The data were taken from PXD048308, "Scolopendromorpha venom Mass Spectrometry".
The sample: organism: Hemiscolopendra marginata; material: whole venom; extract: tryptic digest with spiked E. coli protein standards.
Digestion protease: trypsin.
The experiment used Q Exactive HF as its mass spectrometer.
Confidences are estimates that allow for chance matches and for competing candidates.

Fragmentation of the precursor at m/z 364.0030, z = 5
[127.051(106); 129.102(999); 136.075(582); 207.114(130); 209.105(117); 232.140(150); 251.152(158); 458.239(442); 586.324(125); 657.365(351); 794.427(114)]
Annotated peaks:
232.140,y2+ +GR
458.239,y4+ +PE
586.324,y5+ +K
657.365,y6+ +A
794.427,y7+ +H
129.102,a2+
209.105,int(HA)
251.152,int(LH)
136.075,immonium Y
Shortlist:
1. VGNKYSFLLHAKPEGR, fairly high
Mods: none
Chemical formula: C83H130N24O22
Mass error: -0.3 ppm
Share of listed intensity explained: 93%
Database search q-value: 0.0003
Source protein: Scol-DUF3472 (A0A646QFL5)
Residues: 284-299
Precursor neutral mass: 1814.979 Da
Residues whose order the peaks leave open: V1-L9, P13-E14, G15-R16